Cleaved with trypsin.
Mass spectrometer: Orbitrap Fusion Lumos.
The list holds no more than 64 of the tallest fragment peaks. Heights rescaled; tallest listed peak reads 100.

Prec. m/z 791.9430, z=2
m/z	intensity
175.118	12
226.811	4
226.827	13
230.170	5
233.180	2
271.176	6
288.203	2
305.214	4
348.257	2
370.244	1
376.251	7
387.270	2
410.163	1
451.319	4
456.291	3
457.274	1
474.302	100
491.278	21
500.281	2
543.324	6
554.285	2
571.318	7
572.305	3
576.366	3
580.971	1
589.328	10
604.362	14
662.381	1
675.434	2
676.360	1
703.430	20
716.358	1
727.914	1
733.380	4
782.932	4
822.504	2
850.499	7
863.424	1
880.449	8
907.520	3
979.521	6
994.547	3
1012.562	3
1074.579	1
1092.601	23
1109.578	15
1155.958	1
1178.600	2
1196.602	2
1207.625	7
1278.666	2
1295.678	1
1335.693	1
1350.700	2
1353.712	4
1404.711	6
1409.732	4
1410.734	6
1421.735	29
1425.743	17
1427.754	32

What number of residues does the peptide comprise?
Number of residues: 12.

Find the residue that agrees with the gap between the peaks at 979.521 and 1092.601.
The gap is 113.080, which matches leucine or isoleucine (L/I), residue mass 113.084.

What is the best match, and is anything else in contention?
1. [TMTpro]-ADLVFGSN[Deamidated]SVLR: 0.99

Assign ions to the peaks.
175.118 y(1), 271.176 y(2)-17, 288.203 y(2), 305.214 cleaved tag, 348.257 a(1), 370.244 y(3)-17, 376.251 b(1), 387.270 y(3), 456.291 y(4)-18, 457.274 y(4)-17, 474.302 y(4), 491.278 b(2), 571.318 y(5)-18, 572.305 y(5)-17, 576.366 a(3), 589.328 y(5), 604.362 b(3), 675.434 a(4), 676.360 y(6), 703.430 b(4), 716.358 y(7)-17, 733.380 y(7), 782.932 precursor-18^2, 822.504 a(5), 850.499 b(5), 863.424 y(8)-17, 880.449 y(8), 907.520 b(6), 979.521 y(9), 994.547 b(7), 1092.601 y(10), 1109.578 b(8), 1178.600 b(9)-18, 1196.602 b(9), 1207.625 y(11), 1295.678 b(10)

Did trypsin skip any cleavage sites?
There are none.

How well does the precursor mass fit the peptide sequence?
Theoretical m/z = 791.9416, thus error = +1.7 ppm.

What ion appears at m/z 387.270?
m/z 387.270 is identified as y(3), representing the last 3 residues (VLR), charge 1+.

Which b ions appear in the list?
b1, b2, b3, b4, b5, b6, b7, b8, b9 and b10.